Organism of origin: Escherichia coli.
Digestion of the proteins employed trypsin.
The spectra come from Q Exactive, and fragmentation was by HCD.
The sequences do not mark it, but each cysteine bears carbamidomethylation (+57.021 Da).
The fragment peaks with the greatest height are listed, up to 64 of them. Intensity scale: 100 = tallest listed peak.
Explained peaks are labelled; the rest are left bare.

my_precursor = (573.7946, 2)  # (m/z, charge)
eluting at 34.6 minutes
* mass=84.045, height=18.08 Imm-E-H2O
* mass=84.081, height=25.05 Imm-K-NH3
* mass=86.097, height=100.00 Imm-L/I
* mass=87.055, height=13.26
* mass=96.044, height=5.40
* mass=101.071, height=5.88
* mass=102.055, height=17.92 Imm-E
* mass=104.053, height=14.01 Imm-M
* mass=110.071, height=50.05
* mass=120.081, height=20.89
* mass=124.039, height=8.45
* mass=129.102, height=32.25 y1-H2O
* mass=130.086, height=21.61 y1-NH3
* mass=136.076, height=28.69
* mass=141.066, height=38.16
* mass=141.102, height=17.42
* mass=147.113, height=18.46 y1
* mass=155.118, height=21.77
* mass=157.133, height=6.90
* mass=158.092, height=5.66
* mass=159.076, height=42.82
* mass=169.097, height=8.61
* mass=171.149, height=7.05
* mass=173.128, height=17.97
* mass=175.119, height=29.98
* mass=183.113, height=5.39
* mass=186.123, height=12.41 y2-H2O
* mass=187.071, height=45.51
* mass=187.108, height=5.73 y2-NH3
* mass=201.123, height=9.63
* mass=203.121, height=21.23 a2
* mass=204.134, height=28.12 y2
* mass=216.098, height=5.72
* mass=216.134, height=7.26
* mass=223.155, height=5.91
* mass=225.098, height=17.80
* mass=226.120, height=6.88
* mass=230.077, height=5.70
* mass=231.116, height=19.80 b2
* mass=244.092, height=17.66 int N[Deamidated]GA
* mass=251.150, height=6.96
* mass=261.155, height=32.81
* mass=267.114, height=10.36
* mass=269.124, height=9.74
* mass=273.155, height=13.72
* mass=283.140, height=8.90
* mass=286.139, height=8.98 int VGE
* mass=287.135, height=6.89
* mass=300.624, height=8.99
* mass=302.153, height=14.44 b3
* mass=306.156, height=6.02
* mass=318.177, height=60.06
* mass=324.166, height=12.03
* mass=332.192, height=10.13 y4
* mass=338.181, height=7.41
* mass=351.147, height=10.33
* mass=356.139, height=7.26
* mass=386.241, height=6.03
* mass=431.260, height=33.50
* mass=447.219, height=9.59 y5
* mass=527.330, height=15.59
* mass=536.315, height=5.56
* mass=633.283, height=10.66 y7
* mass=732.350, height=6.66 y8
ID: VMALVGEN[Deamidated]GAGK (near certain)
Modified residues: deamidation on N8
Elemental formula: C48H83N13O17S
Theoretical neutral mass: 1145.5751 Da
Share of listed intensity explained: 37%
Bonds covered: 8 of 11
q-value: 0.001
Protein match: Ribose import ATP-binding protein RbsA 1 (rbsA1, Q8XAW7)
Taxon: Escherichia coli
Neutral mass: 1145.575 Da
Residues the ladder does not order: V1-M2, G6-E7, G9-A10